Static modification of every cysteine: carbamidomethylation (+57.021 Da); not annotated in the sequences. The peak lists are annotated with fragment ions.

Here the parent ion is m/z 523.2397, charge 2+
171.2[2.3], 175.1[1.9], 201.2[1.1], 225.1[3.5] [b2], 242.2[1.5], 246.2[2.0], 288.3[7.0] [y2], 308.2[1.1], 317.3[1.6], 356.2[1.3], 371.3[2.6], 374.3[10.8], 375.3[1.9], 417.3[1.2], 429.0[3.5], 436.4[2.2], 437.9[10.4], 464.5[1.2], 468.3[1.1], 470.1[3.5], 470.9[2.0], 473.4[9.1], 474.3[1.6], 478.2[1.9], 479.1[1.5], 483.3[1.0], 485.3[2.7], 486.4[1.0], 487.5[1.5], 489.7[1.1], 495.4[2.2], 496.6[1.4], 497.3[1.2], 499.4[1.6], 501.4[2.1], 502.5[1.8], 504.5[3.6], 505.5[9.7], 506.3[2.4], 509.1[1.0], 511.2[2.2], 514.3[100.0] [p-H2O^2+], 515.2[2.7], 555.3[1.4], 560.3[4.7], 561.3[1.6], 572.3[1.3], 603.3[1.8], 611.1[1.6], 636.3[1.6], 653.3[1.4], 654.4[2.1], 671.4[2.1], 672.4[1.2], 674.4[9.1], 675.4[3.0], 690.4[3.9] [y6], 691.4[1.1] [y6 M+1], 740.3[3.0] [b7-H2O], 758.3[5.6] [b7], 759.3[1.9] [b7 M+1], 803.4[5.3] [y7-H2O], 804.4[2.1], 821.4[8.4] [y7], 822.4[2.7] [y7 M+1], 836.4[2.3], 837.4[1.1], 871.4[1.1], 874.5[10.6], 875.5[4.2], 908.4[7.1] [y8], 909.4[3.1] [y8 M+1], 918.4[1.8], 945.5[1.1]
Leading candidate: HSMSGEEIR
Confidence: confident
Modifications: none
Molecular formula: C41H68N14O16S
Monoisotopic mass: 1044.4658 Da
Backbone bonds with an ion: 4 of 8

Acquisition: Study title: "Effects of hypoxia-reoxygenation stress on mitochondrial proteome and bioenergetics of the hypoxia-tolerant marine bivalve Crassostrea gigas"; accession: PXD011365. The biological material was derived from Magallana gigas. Recorded for this sample: material: gill mitochondria; extract: phosphoprotein-enriched mitochondrial proteins. The proteins underwent trypsin digestion. Fragments were measured at unit resolution, so match them within 0.5 m/z.